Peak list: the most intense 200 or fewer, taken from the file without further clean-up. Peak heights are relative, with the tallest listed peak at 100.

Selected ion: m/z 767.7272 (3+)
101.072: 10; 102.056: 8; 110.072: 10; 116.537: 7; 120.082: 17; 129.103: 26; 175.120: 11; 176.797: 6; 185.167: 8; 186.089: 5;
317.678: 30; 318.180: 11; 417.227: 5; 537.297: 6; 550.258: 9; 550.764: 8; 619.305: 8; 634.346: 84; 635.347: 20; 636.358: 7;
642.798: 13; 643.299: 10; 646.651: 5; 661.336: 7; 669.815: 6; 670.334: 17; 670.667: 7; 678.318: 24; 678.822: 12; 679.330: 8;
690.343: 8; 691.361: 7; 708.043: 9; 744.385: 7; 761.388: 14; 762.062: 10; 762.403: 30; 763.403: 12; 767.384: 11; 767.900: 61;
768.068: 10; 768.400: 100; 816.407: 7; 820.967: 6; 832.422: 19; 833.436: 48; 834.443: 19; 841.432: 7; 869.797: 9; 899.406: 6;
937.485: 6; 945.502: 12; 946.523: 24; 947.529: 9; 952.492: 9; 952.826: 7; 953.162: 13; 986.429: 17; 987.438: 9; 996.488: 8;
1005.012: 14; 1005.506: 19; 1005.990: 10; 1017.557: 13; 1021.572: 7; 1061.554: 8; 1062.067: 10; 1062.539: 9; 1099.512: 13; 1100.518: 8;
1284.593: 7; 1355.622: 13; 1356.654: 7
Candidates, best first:
  SFGDHLEAELGQALAQPPHQR [highly likely]
PTMs: none
Calculated monoisotopic mass: 2300.1298 Da
Error: +13.0 ppm
Share of listed intensity explained: 54%
Bonds covered: 10 of 20
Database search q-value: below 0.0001
Neutral mass: 2300.160 Da
Annotated peaks: 101.07 is immonium Q, 102.06 is immonium E, 110.07 is immonium H, 120.08 is immonium F, 175.12 is y1, 186.09 is GQ internal, 317.68 is y5^2+, 318.18 is y5^2+ 13C, 417.23 is y7^2+, 537.30 is y4, 550.26 is b10^2+, 550.76 is b10^2+ 13C, 634.35 is y5, 635.35 is y5 13C, 642.80 is b12^2+, 643.30 is b12^2+ 13C, 669.82 is b13-NH3^2+, 678.32 is b13^2+, 678.82 is b13^2+ 13C, 679.33 is b13^2+ 13C2, 761.39 is b15-H2O^2+, 762.40 is y6, 763.40 is y6 13C, 816.41 is y7-NH3, 833.44 is y7, 834.44 is y7 13C, 946.52 is y8, 947.53 is y8 13C, 986.43 is b9, 987.44 is b9 13C, 1005.51 is y18^2+, 1017.56 is y9, 1099.51 is b10, 1100.52 is b10 13C, 1284.59 is b12, 1355.62 is b13

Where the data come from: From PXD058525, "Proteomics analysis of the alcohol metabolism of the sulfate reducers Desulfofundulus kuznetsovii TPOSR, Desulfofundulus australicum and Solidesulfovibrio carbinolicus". The digesting enzyme was trypsin. Spectra from Orbitrap Exploris 480, fragmentation method HCD.